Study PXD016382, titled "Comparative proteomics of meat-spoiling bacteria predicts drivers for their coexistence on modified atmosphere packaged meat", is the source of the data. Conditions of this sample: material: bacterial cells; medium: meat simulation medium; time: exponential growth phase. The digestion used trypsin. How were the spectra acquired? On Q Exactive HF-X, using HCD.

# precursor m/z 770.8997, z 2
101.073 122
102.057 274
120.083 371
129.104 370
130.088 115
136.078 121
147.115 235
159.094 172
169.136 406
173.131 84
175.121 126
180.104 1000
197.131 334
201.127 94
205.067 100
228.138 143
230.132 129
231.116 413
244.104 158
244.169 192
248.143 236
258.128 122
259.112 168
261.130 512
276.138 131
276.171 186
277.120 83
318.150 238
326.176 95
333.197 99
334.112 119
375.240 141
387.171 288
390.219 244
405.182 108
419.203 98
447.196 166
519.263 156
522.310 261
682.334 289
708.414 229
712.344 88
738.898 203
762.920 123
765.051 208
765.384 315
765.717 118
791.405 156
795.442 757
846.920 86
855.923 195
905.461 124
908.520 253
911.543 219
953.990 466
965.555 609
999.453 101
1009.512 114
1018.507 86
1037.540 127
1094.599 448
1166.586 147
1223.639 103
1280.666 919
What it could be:
1. LM[Oxidation]GEEGLSSVFVTR, probability 99%
Calculated monoisotopic mass: 1539.7603 Da | Backbone bonds with an ion: 10 of 13 | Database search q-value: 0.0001 | Organism: Brochothrix thermosphacta | Observed mass: 1539.785 Da | Order not fixed by the main ion series: L1-M2, G6-L7, S9-V10
Annotated peaks:
101.073 122 [n/a]
102.057 274 [imm. E]
120.083 371 [imm. F]
129.104 370 [n/a]
130.088 115 [n/a]
136.078 121 [n/a]
147.115 235 [n/a]
159.094 172 [n/a]
169.136 406 [n/a]
173.131 84 [n/a]
175.121 126 [y1]
180.104 1000 [n/a]
197.131 334 [b2-CH4SO]
201.127 94 [n/a]
205.067 100 [n/a]
228.138 143 [n/a]
230.132 129 [n/a]
231.116 413 [n/a]
244.104 158 [n/a]
244.169 192 [n/a]
248.143 236 [n/a]
258.128 122 [n/a]
259.112 168 [n/a]
261.130 512 [b2]
276.138 131 [n/a]
276.171 186 [y2]
277.120 83 [n/a]
318.150 238 [b3]
326.176 95 [n/a]
333.197 99 [n/a]
334.112 119 [internal-M[Oxidation]GE]
375.240 141 [y3]
387.171 288 [n/a]
390.219 244 [n/a]
405.182 108 [n/a]
419.203 98 [a4]
447.196 166 [b4]
519.263 156 [n/a]
522.310 261 [y4]
682.334 289 [n/a]
708.414 229 [y6]
712.344 88 [n/a]
738.898 203 [prec-CH4SO^2+]
762.920 123 [n/a]
765.051 208 [n/a]
765.384 315 [n/a]
765.717 118 [n/a]
791.405 156 [n/a]
795.442 757 [y7]
846.920 86 [n/a]
855.923 195 [n/a]
905.461 124 [n/a]
908.520 253 [n/a]
911.543 219 [n/a]
953.990 466 [n/a]
965.555 609 [y9]
999.453 101 [n/a]
1009.512 114 [n/a]
1018.507 86 [n/a]
1037.540 127 [n/a]
1094.599 448 [y10]
1166.586 147 [n/a]
1223.639 103 [y11]
1280.666 919 [y12]
Likely also present: QFEPVEGTEKEELLYEGWK (3+), giving y1 147.115, b2 276.138, y2 333.197, y3 390.219, b3 405.182, y4 519.263, y8 1037.540, y9 1166.586